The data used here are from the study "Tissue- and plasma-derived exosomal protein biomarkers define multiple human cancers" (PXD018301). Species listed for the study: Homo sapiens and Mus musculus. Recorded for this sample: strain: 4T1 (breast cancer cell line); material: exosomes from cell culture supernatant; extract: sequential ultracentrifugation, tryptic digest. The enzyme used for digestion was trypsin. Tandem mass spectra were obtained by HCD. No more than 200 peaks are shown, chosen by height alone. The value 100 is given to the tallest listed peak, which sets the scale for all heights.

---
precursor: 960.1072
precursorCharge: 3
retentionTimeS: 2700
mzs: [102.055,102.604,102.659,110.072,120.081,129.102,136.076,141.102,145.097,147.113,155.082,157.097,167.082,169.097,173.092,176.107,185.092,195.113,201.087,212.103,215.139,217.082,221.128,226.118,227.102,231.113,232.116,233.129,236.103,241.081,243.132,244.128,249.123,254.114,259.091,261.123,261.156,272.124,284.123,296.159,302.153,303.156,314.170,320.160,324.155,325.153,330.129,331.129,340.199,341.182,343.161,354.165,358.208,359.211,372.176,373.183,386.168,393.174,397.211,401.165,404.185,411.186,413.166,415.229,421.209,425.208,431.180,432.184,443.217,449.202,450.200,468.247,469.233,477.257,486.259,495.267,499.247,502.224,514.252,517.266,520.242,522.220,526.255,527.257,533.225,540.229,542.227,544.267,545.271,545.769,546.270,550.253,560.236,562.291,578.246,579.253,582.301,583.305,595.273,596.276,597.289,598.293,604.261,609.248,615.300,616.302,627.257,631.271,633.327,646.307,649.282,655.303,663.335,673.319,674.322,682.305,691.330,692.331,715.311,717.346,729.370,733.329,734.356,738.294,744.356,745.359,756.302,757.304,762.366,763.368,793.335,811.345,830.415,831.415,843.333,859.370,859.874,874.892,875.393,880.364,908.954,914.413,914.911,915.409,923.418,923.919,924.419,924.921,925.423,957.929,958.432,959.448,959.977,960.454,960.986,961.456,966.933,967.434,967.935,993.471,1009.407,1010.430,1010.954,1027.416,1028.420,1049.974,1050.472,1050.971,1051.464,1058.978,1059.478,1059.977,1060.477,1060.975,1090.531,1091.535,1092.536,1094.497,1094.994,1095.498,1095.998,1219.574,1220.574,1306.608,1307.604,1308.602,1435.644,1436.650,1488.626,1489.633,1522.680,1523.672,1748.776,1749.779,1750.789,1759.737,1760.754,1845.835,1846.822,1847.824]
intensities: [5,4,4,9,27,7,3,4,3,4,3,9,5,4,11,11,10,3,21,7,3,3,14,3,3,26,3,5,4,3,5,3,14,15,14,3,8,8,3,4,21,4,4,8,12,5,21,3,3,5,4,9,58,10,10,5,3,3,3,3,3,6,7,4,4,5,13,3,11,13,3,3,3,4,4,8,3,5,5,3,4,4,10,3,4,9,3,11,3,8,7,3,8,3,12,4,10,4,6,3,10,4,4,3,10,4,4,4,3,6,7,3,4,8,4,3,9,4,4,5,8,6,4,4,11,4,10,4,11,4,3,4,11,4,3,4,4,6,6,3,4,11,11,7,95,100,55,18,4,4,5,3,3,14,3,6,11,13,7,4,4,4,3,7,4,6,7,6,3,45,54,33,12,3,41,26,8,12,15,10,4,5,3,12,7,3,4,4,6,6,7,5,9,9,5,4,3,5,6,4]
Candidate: FTAEELAPSSPPESESEPYTFSHPNK - 99%
Elemental formula: C128H184N30O46
Monoisotopic mass: 2877.2981 Da
Precursor error: +0.6 ppm
Explained intensity: 79%
Cleavages seen: 22 of 25
Protein's organism: Mus musculus
Peaks accounted for:
| m/z | ion |
|---|---|
| 147.113 | y1 +K |
| 261.156 | y2 +N |
| 358.208 | y3 +P |
| 495.267 | y4 +H |
| 582.301 | y5 +S |
| 729.370 | y6 +F |
| 830.415 | y7 +T |
| 993.471 | y8 +Y |
| 1090.531 | y9 +P |
| 545.769 | y9^2 |
| 1219.574 | y10 +E |
| 1306.608 | y11 +S |
| 1435.644 | y12 +E |
| 1522.680 | y13 +S |
| 1748.776 | y15 +PE |
| 874.892 | y15^2 |
| 1845.835 | y16 +P |
| 923.418 | y16^2 |
| 966.933 | y17^2 +S |
| 1058.978 | y19^2 +PS |
| 1094.497 | y20^2 +A |
| 249.123 | b2 +FT |
| 320.160 | b3 +A |
| 449.202 | b4 +E |
| 578.246 | b5 +E |
| 691.330 | b6 +L |
| 762.366 | b7 +A |
| 129.102 | y1-H2O |
| 244.128 | y2-NH3 |
| 340.199 | y3-H2O |
| 341.182 | y3-NH3 |
| 477.257 | y4-H2O |
| 914.413 | y16-H2O^2 |
| 957.929 | y17-H2O^2 |
| 1049.974 | y19-H2O^2 |
| 231.113 | b2-H2O |
| 302.153 | b3-H2O |
| 560.236 | b5-H2O |
| 673.319 | b6-H2O |
| 744.356 | b7-H2O |
| 221.128 | a2 |
| 421.209 | a4 |
| 550.253 | a5 |
| 663.335 | a6 |
| 141.102 | internal-AP-CO |
| 145.097 | internal-TA-CO |
| 155.082 | internal-TA-H2O |
| 157.097 | internal-PS-CO |
| 167.082 | internal-PS-H2O |
| 169.097 | internal-AP |
| 173.092 | internal-TA |
| 185.092 | internal-PS |
| 195.113 | internal-PP |
| 201.087 | internal-AE |
| 212.103 | internal-PN |
| 215.139 | internal-EL-CO |
| 217.082 | internal-ES |
| 227.102 | internal-PE |
| 233.129 | internal-PY-CO |
| 241.081 | internal-EE-H2O |
| 243.132 | internal-EL |
| 254.114 | internal-PSS-H2O |
| 259.091 | internal-EE |
| 261.123 | internal-PY |
| 272.124 | internal-PSS |
| 296.159 | internal-ELA-H2O |
| 314.170 | internal-ELA |
| 324.155 | internal-PPE |
| 330.129 | internal-AEE |
| 343.161 | internal-APSS |
| 354.165 | internal-EEL-H2O |
| 372.176 | internal-EEL |
| 411.186 | internal-SPPE |
| 431.180 | internal-TAEE |
| 540.229 | internal-PPESE |
| 595.273 | internal-PSSPPE |
| 627.257 | internal-PPESES |
| 733.329 | internal-PYTFSH |
| 102.055 | imm. E |
| 110.072 | imm. H |
| 120.081 | imm. F |
| 136.076 | imm. Y |
| 232.116 | b2-H2O isotope |
| 303.156 | b3-H2O isotope |
| 331.129 | internal-AEE isotope |
| 359.211 | y3 isotope |
| 373.183 | internal-EEL isotope |
| 432.184 | internal-TAEE isotope |
| 546.270 | y9^2 isotope |
| 579.253 | b5 isotope |
| 583.305 | y5 isotope |
| 596.276 | internal-PSSPPE isotope |
| 674.322 | b6-H2O isotope |
| 692.331 | b6 isotope |
| 745.359 | b7-H2O isotope |
| 763.368 | b7 isotope |
| 831.415 | y7 isotope |
| 875.393 | y15^2 isotope |
| 914.911 | y16-H2O^2 isotope |
| 915.409 | y16-H2O^2 2nd isotope |
| 923.919 | y16^2 isotope |
| 924.419 | y16^2 2nd isotope |
| 924.921 | y16^2 3rd isotope |
| 958.432 | y17-H2O^2 isotope |
| 967.434 | y17^2 isotope |
| 967.935 | y17^2 2nd isotope |
| 1050.472 | y19-H2O^2 isotope |
| 1050.971 | y19-H2O^2 2nd isotope |
| 1059.478 | y19^2 isotope |
| 1059.977 | y19^2 2nd isotope |
| 1060.477 | y19^2 3rd isotope |
| 1091.535 | y9 isotope |
| 1092.536 | y9 2nd isotope |
| 1094.994 | y20^2 isotope |
| 1095.498 | y20^2 2nd isotope |
| 1095.998 | y20^2 3rd isotope |
| 1220.574 | y10 isotope |
| 1307.604 | y11 isotope |
| 1308.602 | y11 2nd isotope |
| 1436.650 | y12 isotope |
| 1523.672 | y13 isotope |
| 1749.779 | y15 isotope |
| 1750.789 | y15 2nd isotope |